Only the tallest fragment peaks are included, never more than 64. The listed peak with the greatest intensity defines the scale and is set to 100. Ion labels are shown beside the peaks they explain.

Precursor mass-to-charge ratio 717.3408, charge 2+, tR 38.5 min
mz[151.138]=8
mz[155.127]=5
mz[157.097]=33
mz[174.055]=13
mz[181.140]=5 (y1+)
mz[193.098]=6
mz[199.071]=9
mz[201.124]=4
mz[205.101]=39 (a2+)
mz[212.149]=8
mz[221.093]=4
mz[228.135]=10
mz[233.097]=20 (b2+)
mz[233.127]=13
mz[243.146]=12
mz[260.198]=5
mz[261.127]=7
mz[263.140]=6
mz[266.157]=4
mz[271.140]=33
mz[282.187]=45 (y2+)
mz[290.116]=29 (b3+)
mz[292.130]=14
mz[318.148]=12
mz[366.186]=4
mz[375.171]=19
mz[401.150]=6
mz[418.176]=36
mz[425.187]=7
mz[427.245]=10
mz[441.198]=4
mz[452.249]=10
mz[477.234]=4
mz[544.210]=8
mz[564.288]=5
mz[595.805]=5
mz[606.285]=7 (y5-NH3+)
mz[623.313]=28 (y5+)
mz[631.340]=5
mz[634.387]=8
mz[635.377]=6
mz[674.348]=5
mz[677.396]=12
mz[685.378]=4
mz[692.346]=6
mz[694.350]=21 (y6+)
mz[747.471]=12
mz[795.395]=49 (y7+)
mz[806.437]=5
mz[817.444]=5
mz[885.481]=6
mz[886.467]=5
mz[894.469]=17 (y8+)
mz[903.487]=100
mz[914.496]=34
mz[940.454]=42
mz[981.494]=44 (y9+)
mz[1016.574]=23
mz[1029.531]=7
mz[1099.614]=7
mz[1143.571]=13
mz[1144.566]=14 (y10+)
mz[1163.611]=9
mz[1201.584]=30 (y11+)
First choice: TMGYSVTAPEDTR[+6.0201] (99%)
Error: +4.9 ppm
Explained intensity: 35%
Cleavages seen: 9 of 12
Protein match: Phosphomannomutase 2 (PMM2, O15305)
Location: 226-238
Protein's organism: Homo sapiens
Measured neutral mass: 1432.667 Da
Residues the ladder does not order: T1-M2, P9-D11

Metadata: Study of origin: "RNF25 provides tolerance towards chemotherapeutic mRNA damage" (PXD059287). Organism of origin: Homo sapiens. Experimental condition: strain: HAP1; material: cells; dose: 5 µM; time: 4 hours; extract: diGly (ubiquitin remnant) peptide enrichment. Enzyme used for proteolysis: trypsin. Instrument: Q Exactive Plus; fragmentation: HCD.